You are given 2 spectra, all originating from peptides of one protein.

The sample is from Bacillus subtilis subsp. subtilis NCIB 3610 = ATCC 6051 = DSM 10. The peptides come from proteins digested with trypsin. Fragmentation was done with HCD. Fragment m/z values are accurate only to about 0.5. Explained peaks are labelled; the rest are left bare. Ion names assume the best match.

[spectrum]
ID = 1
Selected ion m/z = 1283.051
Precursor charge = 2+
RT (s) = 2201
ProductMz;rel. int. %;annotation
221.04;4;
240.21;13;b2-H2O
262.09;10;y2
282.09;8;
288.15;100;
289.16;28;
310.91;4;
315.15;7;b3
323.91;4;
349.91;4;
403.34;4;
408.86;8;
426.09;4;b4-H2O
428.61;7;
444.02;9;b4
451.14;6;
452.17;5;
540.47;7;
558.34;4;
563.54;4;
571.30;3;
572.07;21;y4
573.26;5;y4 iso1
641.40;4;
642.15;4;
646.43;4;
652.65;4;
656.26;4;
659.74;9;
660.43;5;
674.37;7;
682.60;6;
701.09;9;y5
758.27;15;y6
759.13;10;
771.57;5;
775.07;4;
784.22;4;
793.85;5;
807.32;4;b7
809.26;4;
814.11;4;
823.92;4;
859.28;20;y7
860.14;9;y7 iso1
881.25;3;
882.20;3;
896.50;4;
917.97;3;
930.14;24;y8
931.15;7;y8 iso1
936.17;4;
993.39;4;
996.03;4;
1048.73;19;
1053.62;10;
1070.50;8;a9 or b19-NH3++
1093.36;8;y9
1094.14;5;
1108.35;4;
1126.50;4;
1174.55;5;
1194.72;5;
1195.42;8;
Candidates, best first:
1. EKGETFDQYEGSTYATGEYFDK, 99%

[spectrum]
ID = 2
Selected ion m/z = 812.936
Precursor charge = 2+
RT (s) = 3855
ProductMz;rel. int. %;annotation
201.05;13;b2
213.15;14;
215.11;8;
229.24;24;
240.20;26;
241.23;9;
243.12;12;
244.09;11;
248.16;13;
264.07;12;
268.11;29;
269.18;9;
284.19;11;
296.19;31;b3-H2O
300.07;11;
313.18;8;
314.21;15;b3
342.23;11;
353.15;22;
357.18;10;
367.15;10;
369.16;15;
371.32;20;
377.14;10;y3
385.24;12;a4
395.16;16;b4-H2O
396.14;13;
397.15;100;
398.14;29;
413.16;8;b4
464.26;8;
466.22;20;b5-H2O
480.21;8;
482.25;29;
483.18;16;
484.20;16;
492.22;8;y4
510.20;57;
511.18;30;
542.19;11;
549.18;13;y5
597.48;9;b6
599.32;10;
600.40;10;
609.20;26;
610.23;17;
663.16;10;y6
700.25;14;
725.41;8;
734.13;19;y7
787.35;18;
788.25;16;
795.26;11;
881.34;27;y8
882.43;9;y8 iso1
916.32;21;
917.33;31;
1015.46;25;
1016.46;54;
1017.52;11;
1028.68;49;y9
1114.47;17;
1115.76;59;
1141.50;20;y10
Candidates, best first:
1. ISIVALFFANGDTEK, 99%

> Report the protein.
Ribonucleoside-diphosphate reductase subunit alpha (nrdE, P50620).

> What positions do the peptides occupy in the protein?
ISIVALFFANGDTEK (122-136), EKGETFDQYEGSTYATGEYFDK (509-530).

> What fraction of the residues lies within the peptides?
37 of 700 residues (5%).